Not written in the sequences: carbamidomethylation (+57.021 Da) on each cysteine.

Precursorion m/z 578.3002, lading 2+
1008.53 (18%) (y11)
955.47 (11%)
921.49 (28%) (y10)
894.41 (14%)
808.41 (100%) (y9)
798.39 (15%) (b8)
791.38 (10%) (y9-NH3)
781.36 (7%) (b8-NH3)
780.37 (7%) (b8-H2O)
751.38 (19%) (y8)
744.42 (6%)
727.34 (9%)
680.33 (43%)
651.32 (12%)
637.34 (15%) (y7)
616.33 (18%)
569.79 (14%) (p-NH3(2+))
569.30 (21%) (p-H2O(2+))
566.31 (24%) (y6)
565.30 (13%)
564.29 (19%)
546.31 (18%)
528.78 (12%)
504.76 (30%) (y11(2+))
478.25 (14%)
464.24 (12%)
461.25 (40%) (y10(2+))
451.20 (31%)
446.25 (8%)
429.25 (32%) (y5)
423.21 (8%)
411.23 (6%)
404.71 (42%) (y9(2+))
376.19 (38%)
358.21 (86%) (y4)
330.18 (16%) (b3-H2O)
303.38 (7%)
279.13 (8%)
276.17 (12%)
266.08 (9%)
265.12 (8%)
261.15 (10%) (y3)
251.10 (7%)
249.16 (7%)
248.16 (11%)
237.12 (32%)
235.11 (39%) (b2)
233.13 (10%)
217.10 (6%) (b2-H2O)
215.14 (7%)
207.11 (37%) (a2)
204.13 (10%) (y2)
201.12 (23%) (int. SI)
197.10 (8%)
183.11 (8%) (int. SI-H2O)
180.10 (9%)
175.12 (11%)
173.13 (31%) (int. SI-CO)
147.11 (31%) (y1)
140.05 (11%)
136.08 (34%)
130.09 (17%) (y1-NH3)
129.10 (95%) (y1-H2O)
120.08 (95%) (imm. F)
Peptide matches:
#1 FSIGNAHAPGGK 99%
Cleavages seen: 11 of 11; Precursor neutral mass: 1154.586 Da

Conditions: Cleavage enzyme: trypsin. Precursor fragmentation: HCD.